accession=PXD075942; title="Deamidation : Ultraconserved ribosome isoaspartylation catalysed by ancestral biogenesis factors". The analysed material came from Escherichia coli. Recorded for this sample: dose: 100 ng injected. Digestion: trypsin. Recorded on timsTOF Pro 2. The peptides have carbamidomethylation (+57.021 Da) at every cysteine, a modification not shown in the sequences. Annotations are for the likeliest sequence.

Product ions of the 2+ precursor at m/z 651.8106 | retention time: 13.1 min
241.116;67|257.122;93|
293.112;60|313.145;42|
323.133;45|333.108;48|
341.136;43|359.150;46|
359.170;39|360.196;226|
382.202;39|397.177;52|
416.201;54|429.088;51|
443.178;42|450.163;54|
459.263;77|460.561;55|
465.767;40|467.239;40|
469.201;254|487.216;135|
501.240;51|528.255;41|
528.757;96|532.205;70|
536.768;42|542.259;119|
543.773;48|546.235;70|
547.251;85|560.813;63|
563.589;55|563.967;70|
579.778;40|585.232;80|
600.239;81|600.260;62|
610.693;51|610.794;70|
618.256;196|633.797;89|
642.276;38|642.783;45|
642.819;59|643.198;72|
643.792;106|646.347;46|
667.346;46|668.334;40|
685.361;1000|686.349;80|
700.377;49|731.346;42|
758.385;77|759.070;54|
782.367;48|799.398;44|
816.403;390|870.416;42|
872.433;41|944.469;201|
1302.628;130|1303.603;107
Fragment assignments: 360.196 = y3 | 459.263 = y4 | 685.361 = y6 | 816.403 = y7 | 944.469 = y8 | 536.768 = y9++ | 359.150 = b3 | 487.216 = b4 | 618.256 = b5 | 667.346 = y6-H2O | 668.334 = y6-NH3 | 528.255 = y9-NH3++ | 469.201 = b4-H2O | 600.239 = b5-H2O | 257.122 = int QQ
Best match: ETQQMPEVGQR
Confidence: 99%
Not ruled out: none close
Molecular formula: C52H87N17O20S | Calculated mass: 1301.6034 Da | Error: +2.5 ppm | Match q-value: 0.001 | Protein match: Cytochrome c-type biogenesis protein CcmE (ccmE, P69492) | Measured neutral mass: 1301.607 Da | Order taken from the database: E1-T2, P6-E7, G9-R11